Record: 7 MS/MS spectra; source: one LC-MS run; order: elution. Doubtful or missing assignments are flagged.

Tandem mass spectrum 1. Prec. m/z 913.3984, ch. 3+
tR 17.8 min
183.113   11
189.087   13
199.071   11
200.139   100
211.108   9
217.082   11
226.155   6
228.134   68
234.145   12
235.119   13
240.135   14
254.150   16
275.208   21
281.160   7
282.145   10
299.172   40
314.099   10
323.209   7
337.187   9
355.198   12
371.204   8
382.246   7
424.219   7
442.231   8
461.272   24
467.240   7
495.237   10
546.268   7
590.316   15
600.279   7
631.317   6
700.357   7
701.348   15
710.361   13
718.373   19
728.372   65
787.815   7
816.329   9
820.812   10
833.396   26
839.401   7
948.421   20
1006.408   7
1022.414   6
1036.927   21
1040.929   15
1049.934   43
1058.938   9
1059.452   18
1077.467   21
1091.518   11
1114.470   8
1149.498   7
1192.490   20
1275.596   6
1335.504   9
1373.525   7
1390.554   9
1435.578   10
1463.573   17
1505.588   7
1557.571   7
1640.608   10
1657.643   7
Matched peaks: 189.087 a2; 199.071 b2-H2O; 217.082 b2; 234.145 y2; 282.145 int. PSP; 314.099 b3-H2O; 371.204 y3; 495.237 int. PPYH; 546.268 y9++; 631.317 y5; 710.361 y6-H2O; 728.372 y6; 839.401 y7-H2O; 1091.518 y9; 1275.596 y11; 1335.504 b13; 1435.578 a14; 1463.573 b14
Best hit: DTDSTGSPDRDGMQPSPHEPPYHSK, probability 90%
Elemental formula: C113H168N34O44S

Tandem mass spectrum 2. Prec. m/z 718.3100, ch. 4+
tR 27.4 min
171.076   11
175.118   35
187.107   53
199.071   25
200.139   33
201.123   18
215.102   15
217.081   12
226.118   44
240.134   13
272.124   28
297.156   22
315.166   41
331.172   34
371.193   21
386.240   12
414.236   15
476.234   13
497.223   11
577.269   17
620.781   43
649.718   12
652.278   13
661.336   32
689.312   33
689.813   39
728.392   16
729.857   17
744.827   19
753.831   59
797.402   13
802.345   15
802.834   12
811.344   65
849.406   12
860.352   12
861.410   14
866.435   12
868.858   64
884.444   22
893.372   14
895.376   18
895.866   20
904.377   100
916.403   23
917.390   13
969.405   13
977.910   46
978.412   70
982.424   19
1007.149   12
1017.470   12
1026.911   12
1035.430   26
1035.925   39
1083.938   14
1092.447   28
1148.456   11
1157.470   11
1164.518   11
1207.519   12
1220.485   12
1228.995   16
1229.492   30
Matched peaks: 175.118 y1; 187.107 int. DV-CO; 199.071 int. SE-H2O; 200.139 b2; 215.102 int. DV; 217.081 int. SE; 272.124 int. DVG; 297.156 b3-H2O; 315.166 b3; 331.172 y5++; 386.240 a4; 414.236 b4; 577.269 y9++; 620.781 y10++; 652.278 y16+++; 661.336 y5; 689.312 y11++; 689.813 y11++ 13C; 744.827 y12-H2O++; 753.831 y12++; 802.345 y13-H2O++; 802.834 y13-NH3++; 811.344 y13++; 860.352 y14-NH3++; 868.858 y14++; 895.376 y15-H2O++; 895.866 y15-NH3++; 904.377 y15++; 916.403 b9; 969.405 y16-NH3++; 977.910 y16++; 978.412 y16++ 13C; 1026.911 y17-NH3++; 1035.430 y17++; 1035.925 y17++ 13C; 1083.938 y18-NH3++; 1092.447 y18++; 1148.456 y19-NH3++; 1220.485 y21-NH3++; 1228.995 y21++; 1229.492 y21++ 13C
Best hit: AKDVGSENDFADDEHSTFEDNESRR, probability 99%
Elemental formula: C116H172N36O50

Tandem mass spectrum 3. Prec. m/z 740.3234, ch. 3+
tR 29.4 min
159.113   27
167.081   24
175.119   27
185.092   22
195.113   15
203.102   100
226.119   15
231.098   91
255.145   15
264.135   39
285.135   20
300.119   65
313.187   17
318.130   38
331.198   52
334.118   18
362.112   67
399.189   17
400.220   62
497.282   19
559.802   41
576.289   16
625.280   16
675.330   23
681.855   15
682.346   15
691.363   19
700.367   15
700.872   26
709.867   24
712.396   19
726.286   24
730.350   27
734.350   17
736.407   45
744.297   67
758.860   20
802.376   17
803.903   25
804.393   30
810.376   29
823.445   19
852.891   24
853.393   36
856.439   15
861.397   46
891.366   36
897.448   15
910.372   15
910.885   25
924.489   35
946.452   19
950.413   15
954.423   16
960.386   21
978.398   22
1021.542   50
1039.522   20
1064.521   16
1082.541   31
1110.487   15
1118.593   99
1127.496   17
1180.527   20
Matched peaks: 203.102 a2; 231.098 b2; 300.119 b3-H2O; 313.187 y3-H2O; 318.130 b3; 331.198 y3; 399.189 b4-H2O; 400.220 y4-H3PO4; 625.280 y12-H3PO4++; 712.396 y7-H3PO4; 730.350 y14-H3PO4++; 758.860 y15-H3PO4++; 802.376 y16-H3PO4++; 810.376 y7; 852.891 y17-H3PO4++; 853.393 y17-H3PO4++ 13C; 954.423 y9; 1082.541 y11-H3PO4; 1180.527 y11
Best hit: TESVTSGPLS(+79.97)PEGSPSKS(+79.97)PSK, probability 90% / TESVTSGPLS(+79.97)PEGSPSKSPS(+79.97)K, probability 5%
The doubt is over which residue is modified.
Elemental formula: C86H145N23O41P2

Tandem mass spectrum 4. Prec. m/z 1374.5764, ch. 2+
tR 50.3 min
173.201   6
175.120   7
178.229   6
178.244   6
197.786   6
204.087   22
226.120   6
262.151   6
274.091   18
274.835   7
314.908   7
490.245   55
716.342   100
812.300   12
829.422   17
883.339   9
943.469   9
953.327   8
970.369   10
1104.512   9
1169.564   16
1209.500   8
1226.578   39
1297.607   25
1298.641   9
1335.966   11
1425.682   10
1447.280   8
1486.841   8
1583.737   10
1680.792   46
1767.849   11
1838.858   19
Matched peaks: 175.120 y1; 226.120 int. AGP; 262.151 y2; 490.245 y4; 716.342 y6; 812.300 b8-H3PO4; 829.422 y7; 883.339 b9-H3PO4; 943.469 y8; 970.369 b10-H3PO4; 1169.564 y10; 1226.578 y11; 1297.607 y12; 1425.682 y13; 1583.737 y15; 1680.792 y16; 1767.849 y17; 1838.858 y18
Best hit: DGEQS(+79.97)PSEASPSAQAGPENIPEPMSR, probability 90% / DGEQSPS(+79.97)EASPSAQAGPENIPEPMSR, probability 5%
The doubt is over which residue is modified.
Elemental formula: C108H171N32O48PS

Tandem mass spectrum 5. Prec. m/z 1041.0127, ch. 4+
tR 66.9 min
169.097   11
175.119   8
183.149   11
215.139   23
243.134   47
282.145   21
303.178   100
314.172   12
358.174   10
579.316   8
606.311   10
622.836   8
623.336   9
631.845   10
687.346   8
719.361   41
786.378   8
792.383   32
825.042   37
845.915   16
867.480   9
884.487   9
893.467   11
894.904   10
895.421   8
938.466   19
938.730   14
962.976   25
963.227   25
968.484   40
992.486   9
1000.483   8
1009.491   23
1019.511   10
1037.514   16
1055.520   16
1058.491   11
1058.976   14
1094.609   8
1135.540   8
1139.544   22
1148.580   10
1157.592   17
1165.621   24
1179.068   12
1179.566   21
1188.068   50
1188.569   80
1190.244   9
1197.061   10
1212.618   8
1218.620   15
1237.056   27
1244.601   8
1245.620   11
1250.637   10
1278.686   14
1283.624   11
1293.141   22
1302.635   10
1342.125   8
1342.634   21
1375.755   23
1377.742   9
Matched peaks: 169.097 int. AP; 175.119 y1; 215.139 a2; 243.134 b2; 282.145 int. PPS; 303.178 y2; 314.172 b3; 579.316 int. PPSPSL; 606.311 y11++; 687.346 y6; 719.361 y13++; 825.042 y22+++; 845.915 y16-H3PO4++; 884.487 b19-H2O++; 894.904 y16++; 968.484 y9; 1009.491 y19-H3PO4++; 1037.514 y10-H2O; 1055.520 y10; 1139.544 y21-H3PO4++; 1188.068 y22-H3PO4++; 1188.569 y22-H3PO4++ 13C; 1237.056 y22++; 1244.601 y23-H3PO4++; 1293.141 y24-H3PO4++; 1342.125 y24++; 1342.634 y24++ 13C
Best hit: LEAPPSPSLGSGLGSKPLPPYPTEPSS(+79.97)PERSPPSPATDQR, probability 65% / LEAPPSPSLGSGLGSKPLPPYPTEPS(+79.97)SPERSPPSPATDQR, probability 25%
The doubt is over which residue is modified.

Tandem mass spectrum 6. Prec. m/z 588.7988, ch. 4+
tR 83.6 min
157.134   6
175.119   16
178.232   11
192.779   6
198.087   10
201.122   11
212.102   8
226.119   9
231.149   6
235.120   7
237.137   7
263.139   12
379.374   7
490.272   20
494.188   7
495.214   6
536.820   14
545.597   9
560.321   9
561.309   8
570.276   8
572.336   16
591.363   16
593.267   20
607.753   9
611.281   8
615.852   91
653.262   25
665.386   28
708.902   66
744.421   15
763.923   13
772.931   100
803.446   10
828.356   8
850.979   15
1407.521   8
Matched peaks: 175.119 y1; 536.820 y9++; 572.336 y10++; 591.363 y5; 611.281 b7-H3PO4; 615.852 y11++; 665.386 y12++; 708.902 y13++; 744.421 y14++; 763.923 y15-H2O++; 772.931 y15++; 803.446 y7; 850.979 y17++
Best hit: TSS(+79.97)PAQGVGASVSALRPDLGFVR, probability 60% / TS(+79.97)SPAQGVGASVSALRPDLGFVR, probability 25% / T(+79.97)SSPAQGVGASVSALRPDLGFVR, probability 10%
The doubt is over which residue is modified.

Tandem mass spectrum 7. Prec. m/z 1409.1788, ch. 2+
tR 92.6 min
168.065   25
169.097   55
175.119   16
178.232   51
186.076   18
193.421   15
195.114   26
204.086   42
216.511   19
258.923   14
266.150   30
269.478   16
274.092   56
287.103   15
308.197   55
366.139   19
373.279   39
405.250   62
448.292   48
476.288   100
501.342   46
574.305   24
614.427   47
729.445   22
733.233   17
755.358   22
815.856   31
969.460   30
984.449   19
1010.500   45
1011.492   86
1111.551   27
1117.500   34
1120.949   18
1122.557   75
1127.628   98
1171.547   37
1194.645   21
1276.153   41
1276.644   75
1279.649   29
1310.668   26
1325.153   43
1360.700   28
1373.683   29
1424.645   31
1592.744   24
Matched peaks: 169.097 b2; 195.114 int. PP; 266.150 b3; 308.197 int. PPL; 373.279 y3; 405.250 int. PPPL; 448.292 a5; 476.288 b5; 501.342 y4; 614.427 y5; 729.445 y6; 1122.557 y20-H3PO4++; 1127.628 y10; 1171.547 y20++; 1276.153 y23-H3PO4++; 1276.644 y23-H3PO4++ 13C; 1279.649 b12; 1325.153 y23++; 1373.683 y24++; 1592.744 b15-H3PO4
Best hit: APPPLPPVYSMETET(+79.97)PTAEDIQLLK, probability 65% / APPPLPPVYSMET(+79.97)ETPTAEDIQLLK, probability 20%
The doubt is over which residue is modified.

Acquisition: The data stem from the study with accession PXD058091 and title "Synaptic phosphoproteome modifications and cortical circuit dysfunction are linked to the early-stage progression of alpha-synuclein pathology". The analysed material came from Mus musculus. Conditions of this sample: strain: C57; material: sensorimotor cortex homogenate; treatment: alpha-synuclein preformed fibrils; time: 3 months post-injection; extract: phosphopeptide enrichment (PolyMAC). The peptides come from proteins digested with trypsin. Note that the data were acquired on Orbitrap Fusion Lumos with HCD fragmentation.